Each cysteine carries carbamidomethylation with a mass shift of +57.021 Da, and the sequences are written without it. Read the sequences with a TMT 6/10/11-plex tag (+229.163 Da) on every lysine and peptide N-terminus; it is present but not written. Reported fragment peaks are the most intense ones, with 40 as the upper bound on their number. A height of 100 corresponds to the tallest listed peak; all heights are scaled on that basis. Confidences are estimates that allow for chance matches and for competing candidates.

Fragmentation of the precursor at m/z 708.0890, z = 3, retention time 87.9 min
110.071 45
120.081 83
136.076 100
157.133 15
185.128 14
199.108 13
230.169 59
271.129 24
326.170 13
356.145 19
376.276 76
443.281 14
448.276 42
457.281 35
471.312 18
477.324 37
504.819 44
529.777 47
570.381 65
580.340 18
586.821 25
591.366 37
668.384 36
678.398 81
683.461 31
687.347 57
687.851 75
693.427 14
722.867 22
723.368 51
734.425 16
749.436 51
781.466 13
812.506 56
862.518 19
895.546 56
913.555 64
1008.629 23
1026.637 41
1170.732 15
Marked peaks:
376.28 → y1 +K
477.32 → y2 +T
591.37 → y3 +N
678.40 → y4 +S
749.44 → y5 +A
862.52 → y6 +L
471.31 → b2 +QL
570.38 → b3 +V
683.46 → b4 +L
812.51 → b5 +E
913.56 → b6 +T
1026.64 → b7 +L
895.55 → b6-H2O
1008.63 → b7-H2O
157.13 → int(AL-CO)
185.13 → int(AL)
136.08 → immonium Y
230.17 → intact tag
Putative peptide: QLVLETLYALASNTK 0.99
PTMs: only the fixed ones
Formula: C91[13C]8H166N20[15N]2O28
Calculated mass: 2121.2451 Da
Cleavages seen: 12 of 14
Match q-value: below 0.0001
Protein match: DnaJ heat shock protein family (Hsp40) member C13 (Dnajc13, D4AFX7)
Residues: 1836-1850
Order taken from the database: Q1-L2, Y8-A9

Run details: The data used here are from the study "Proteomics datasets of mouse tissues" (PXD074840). The sample comes from Mus musculus. Sample conditions: strain: C57BL/6N; sex: male and female mixed in TMT set. Proteins were proteolysed with trypsin. MS2 spectra: HCD, acquired on Orbitrap Exploris 240.